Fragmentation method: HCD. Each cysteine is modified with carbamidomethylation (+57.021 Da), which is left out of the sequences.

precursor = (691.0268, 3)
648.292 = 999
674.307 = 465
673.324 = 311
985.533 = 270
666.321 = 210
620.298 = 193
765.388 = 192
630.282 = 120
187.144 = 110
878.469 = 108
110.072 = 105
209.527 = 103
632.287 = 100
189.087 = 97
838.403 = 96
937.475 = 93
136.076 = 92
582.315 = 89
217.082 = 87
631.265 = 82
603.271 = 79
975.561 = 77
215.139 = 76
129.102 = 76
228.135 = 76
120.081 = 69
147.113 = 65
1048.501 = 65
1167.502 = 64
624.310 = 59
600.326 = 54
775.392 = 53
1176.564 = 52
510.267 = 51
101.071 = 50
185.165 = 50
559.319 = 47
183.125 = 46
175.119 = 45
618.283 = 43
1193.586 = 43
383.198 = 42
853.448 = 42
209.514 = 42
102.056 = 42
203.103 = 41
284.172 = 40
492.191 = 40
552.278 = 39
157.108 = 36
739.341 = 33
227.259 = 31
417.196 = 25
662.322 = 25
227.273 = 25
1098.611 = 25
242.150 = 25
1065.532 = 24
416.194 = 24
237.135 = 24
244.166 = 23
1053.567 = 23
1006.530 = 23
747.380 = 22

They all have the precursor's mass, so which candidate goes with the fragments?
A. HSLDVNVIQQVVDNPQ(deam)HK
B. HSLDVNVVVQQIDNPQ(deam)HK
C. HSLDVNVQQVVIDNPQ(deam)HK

The peptide is HSLDVNVIQQVVDNPQ(deam)HK (A). Matched b and y ions stand at 15 for A, 9 for B and 9 for C.

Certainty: 98%
Assignments:
147.113 → y1
284.172 → y2
510.267 → y4
624.310 → y5
739.341 → y6
838.403 → y7
937.475 → y8
1065.532 → y9
1193.586 → y10
552.278 → b5
666.321 → b6
765.388 → b7
383.198 → b7++
878.469 → b8
1006.530 → b9
129.102 → y1-H2O
1048.501 → y9-NH3
1176.564 → y10-NH3
747.380 → b7-H2O
101.071 → immonium Q
110.072 → immonium H